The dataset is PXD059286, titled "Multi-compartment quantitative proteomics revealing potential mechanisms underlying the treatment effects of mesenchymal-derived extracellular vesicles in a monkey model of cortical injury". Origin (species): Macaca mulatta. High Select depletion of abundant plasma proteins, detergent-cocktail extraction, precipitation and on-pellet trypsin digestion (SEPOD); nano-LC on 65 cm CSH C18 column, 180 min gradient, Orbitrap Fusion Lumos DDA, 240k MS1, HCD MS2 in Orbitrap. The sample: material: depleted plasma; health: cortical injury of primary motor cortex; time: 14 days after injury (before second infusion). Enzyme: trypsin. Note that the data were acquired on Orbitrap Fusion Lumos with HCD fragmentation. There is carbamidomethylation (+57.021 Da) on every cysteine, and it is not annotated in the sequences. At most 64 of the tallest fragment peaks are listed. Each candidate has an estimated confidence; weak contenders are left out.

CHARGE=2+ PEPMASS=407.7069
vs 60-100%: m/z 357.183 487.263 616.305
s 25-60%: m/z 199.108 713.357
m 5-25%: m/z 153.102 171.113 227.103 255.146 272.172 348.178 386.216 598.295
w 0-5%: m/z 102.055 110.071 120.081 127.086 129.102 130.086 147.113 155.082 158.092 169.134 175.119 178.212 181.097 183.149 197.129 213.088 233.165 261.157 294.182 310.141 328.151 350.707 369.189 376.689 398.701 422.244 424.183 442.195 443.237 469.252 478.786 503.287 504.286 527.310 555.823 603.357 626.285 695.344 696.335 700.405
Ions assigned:
ion	m/z
imm(E)	102.055
y1-NH3	158.092
a2	171.113
y1	175.119
b2-H2O	181.097
b2	199.108
PE internal	227.103
y2-NH3	255.146
y2	272.172
b3-H2O	310.141
b3	328.151
y6-H2O++	348.178
y6++	357.183
y3-NH3	369.189
y3	386.216
precursor-H2O++	398.701
PETN internal	442.195
y4-H2O	469.252
y4	487.263
y5-H2O	598.295
y5	616.305
y6-H2O	695.344
y6-NH3	696.335
y6	713.357
Sequence: TPETNPR
Match confidence: secure, 99%
Theoretical neutral mass: 813.3981 Da
Precursor mass error: +1.4 ppm
Cleavages seen: 6 of 6
Protein match: Plasminogen (PLG, P12545)
Residues: 517-523
Species: Macaca mulatta
Neutral mass: 813.399 Da
Order taken from the database: none